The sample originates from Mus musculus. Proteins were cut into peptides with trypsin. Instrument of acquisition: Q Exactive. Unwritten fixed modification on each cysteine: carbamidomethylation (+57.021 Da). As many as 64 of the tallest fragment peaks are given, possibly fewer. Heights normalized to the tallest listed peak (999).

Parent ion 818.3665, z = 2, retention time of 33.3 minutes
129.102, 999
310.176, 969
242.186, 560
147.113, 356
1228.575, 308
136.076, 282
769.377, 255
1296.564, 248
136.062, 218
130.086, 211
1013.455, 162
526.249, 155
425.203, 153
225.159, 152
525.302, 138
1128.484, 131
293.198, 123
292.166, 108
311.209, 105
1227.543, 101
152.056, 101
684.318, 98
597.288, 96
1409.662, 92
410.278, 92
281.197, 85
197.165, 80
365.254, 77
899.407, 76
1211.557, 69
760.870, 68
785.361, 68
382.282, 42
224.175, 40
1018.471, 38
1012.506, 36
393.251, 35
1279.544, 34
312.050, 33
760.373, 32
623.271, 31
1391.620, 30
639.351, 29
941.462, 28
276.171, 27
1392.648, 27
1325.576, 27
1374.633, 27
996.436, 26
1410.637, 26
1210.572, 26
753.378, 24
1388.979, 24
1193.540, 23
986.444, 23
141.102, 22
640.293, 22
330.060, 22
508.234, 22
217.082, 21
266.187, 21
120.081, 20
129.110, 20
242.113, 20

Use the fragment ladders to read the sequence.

The precursor ion (m/z 818.3665, charge 2+) has a neutral mass of 1634.718 Da.

y-ion ladder, read starting at the C-terminus, from H2O plus a proton (19.018):
y1 147.113: +128.095 = K
y2 310.176: +163.063 = Y
y3 425.203: +115.027 = D
y4 526.249: +101.046 = T
y5 597.288: +71.039 = A
y6 684.318: +87.030 = S
y7 785.361: +101.043 = T
y8 899.407: +114.046 = N
y9 1013.455: +114.048 = N
y10 1128.484: +115.029 = D
y11 1227.543: +99.059 = V
The last y ion falls 408.18 short of MH+, which corresponds to an unread stretch

Together the steps give [408.18 Da]VDNNTSATDYK, with each open stretch written as its mass.

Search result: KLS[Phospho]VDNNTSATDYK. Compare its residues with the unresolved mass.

- KLS[Phospho]: calculated 408.177, observed 408.18
The whole peptide comes to 1634.719 Da, against 1634.718 measured.

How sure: 0.99
Fragment matches:
129.102 → y1-H2O+
130.086 → y1-NH3+
136.076 → immonium Y
147.113 → y1+
217.082 → int TD
224.175 → b2-H2O+
225.159 → b2-NH3+
242.186 → b2+
292.166 → y2-H2O+
310.176 → y2+
311.209 → b3-H3PO4+
410.278 → b4-H3PO4+
425.203 → y3+
508.234 → y4-H2O+
525.302 → b5-H3PO4+
526.249 → y4+
597.288 → y5+
639.351 → b6-H3PO4+
684.318 → y6+
769.377 → precursor-H3PO4++
785.361 → y7+
899.407 → y8+
941.462 → b9-H3PO4+
996.436 → y9-NH3+
1012.506 → b10-H3PO4+
1013.455 → y9+
1128.484 → y10+
1227.543 → y11+
1228.575 → b12-H3PO4+
1296.564 → y12-H3PO4+
1409.662 → y13-H3PO4+